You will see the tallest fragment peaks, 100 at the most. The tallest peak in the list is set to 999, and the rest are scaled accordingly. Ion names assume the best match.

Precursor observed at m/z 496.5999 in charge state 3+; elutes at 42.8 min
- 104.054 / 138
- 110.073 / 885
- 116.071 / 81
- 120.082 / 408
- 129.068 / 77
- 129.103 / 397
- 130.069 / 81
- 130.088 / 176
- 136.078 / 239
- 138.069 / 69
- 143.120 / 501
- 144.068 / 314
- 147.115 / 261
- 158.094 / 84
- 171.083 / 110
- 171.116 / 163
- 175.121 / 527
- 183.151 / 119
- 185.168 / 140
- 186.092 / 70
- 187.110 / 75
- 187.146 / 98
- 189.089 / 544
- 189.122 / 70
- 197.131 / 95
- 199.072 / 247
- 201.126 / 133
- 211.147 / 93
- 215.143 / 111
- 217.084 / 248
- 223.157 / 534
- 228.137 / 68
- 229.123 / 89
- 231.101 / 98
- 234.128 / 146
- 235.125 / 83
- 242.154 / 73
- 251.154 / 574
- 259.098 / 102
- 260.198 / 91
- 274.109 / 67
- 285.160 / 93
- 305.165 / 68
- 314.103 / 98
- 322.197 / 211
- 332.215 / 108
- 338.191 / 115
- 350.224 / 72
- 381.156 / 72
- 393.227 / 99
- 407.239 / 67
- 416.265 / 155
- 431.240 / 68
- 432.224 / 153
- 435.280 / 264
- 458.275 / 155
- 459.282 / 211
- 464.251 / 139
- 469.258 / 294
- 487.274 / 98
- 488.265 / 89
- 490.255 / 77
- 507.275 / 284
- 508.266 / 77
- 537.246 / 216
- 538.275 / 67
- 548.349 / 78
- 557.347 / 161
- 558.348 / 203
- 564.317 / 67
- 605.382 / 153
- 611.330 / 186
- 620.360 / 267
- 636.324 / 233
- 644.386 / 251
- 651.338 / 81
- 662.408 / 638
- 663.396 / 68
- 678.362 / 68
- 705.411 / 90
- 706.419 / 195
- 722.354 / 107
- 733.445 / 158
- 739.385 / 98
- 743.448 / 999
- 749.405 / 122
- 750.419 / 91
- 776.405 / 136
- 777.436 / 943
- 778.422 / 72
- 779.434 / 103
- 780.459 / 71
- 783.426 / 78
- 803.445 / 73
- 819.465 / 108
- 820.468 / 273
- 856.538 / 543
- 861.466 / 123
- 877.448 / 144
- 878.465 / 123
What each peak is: y1 +K 147.12, y3 +PY 407.24, y4 +G 464.25, y5 +F 611.33, y6 +Q 739.39, b3 +HDQ 381.16, b5 +VG 537.25, b6 +V 636.32, b7 +I 749.41, b8 +Q 877.45, y1-H2O 129.10, y1-NH3 130.09, y6-NH3 722.35, immonium H 110.07, immonium F 120.08, immonium Y 136.08
Top hit: HDQVGVIQFGPYK
Certainty: probable
Competing matches: none
Modified residues: none
Calculated monoisotopic mass: 1486.7569 Da
Precursor mass error: +14.1 ppm
Intensity explained: 20%
Bonds covered: 8 of 12
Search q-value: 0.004
Protein match: Coatomer subunit alpha (COPA, P53621)
Location: 944-956
Organism: Homo sapiens
Neutral mass: 1486.778 Da
Peptide ends: one end was not made by the enzyme
Stretches of unproven order: H1-Q3, V4-G5, P11-Y12

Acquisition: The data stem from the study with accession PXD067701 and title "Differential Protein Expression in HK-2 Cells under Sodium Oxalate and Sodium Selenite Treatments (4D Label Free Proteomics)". The sample comes from Homo sapiens. Recorded for this sample: strain: HK-2; material: cells. The sample was digested using trypsin. Run on Q Exactive, fragmented with HCD.